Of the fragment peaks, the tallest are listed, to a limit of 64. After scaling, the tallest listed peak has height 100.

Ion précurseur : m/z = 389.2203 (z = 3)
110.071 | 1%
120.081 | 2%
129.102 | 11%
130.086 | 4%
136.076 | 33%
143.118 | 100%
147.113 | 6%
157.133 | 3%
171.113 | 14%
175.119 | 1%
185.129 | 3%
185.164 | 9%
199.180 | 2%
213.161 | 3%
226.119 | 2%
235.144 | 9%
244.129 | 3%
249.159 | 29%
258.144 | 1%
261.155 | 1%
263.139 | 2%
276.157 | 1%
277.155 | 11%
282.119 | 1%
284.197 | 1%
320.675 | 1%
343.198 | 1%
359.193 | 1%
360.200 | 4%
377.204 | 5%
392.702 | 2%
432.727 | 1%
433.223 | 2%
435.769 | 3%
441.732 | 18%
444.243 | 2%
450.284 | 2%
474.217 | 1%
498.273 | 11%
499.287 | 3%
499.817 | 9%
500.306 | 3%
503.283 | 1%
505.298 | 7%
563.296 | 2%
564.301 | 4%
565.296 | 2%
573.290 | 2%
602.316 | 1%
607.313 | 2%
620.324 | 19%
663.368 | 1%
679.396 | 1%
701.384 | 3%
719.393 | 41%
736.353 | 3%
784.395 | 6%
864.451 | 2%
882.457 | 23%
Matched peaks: 147.113 = y1, 276.157 = y2, 377.204 = y3, 505.298 = y4, 620.324 = y5, 719.393 = y6, 360.200 = y6(2+), 882.457 = y7, 441.732 = y7(2+), 498.273 = y8(2+), 171.113 = b2, 284.197 = b3, 129.102 = y1-H2O, 130.086 = y1-NH3, 258.144 = y2-H2O, 359.193 = y3-H2O, 602.316 = y5-H2O, 701.384 = y6-H2O, 864.451 = y7-H2O, 432.727 = y7-H2O(2+), 433.223 = y7-NH3(2+), 143.118 = a2, 235.144 = int YV-CO, 244.129 = int DK, 249.159 = int IY-CO, 263.139 = int YV, 277.155 = int IY, 343.198 = int VDK, 444.243 = int VDKT, 474.217 = int DKTE, 136.076 = imm Y
Plausible peptides:
- GIIYVDKTEK, probability 0.99
Modifications: none
Theoretical neutral mass: 1164.6390 Da
Precursor mass error: +0.0 ppm
Bonds covered: 8 of 9

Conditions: The peptides result from digestion with trypsin. Mass spectrometer: Orbitrap Exploris 480. Fragmentation method: HCD.